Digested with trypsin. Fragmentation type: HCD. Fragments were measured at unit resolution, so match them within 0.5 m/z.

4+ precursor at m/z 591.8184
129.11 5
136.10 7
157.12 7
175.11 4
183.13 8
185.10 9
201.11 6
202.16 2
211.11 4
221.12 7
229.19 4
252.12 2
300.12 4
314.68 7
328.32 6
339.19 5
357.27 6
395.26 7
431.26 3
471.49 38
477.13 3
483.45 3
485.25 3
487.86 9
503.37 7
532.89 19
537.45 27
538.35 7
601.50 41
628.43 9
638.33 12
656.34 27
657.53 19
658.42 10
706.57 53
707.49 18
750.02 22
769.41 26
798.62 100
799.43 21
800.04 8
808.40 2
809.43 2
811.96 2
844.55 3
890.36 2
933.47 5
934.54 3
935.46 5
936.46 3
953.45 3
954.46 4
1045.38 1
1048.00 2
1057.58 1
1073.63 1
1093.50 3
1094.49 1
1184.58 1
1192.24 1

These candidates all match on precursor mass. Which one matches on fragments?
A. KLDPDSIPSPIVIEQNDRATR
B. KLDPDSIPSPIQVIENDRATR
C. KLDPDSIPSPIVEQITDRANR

B
Matches (b and y ions) = 17 for A, 21 for B and 15 for C.

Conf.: very high, 99%
Ions assigned: [(798.62, "y14 2+"), (706.57, "y12 2+"), (601.50, "y10 2+"), (471.49, "y12 3+"), (537.45, "y9 2+"), (656.34, "b6"), (769.41, "b7"), (750.02, "y13 2+"), (532.89, "y14 3+"), (638.33, "b6-H2O"), (487.86, "y8 2+"), (628.43, "a6"), (503.37, "y4"), (157.12, "y1-H2O"), (357.27, "b3"), (339.19, "b3-H2O"), (935.46, "b9-H2O"), (175.11, "y1"), (431.26, "y7 2+"), (485.25, "y4-H2O"), (953.45, "b9"), (252.12, "y4 2+"), (1073.63, "y9")]